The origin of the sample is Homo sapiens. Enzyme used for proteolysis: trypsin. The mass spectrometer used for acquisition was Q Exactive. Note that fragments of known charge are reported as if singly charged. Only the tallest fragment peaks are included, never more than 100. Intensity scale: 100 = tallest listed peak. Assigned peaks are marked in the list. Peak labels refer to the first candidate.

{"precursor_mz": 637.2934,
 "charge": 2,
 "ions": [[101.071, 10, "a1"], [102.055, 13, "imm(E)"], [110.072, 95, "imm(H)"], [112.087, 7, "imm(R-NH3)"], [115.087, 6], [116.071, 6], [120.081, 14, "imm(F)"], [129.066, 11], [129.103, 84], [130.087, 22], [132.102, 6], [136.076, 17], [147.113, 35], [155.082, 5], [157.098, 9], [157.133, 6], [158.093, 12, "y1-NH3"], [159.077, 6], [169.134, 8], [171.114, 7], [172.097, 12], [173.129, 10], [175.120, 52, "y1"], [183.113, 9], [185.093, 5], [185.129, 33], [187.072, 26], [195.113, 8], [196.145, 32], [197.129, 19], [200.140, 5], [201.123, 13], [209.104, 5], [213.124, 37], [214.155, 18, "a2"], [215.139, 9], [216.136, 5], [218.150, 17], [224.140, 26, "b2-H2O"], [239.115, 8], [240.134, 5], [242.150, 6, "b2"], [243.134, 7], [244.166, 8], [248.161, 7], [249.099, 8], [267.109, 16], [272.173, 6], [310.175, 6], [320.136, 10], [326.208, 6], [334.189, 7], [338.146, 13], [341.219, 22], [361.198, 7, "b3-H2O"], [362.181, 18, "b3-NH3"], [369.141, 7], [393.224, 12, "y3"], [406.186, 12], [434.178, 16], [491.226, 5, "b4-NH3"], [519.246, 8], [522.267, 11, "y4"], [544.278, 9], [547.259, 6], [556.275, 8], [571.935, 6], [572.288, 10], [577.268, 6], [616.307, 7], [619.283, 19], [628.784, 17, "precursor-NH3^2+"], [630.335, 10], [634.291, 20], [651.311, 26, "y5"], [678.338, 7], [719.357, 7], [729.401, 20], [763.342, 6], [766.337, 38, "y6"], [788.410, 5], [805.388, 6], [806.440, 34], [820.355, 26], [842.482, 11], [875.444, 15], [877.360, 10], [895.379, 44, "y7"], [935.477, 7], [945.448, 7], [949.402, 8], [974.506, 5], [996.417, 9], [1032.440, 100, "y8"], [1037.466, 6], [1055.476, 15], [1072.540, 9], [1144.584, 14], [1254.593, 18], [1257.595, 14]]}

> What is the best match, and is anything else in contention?
QLHEDEEFAR - 0.99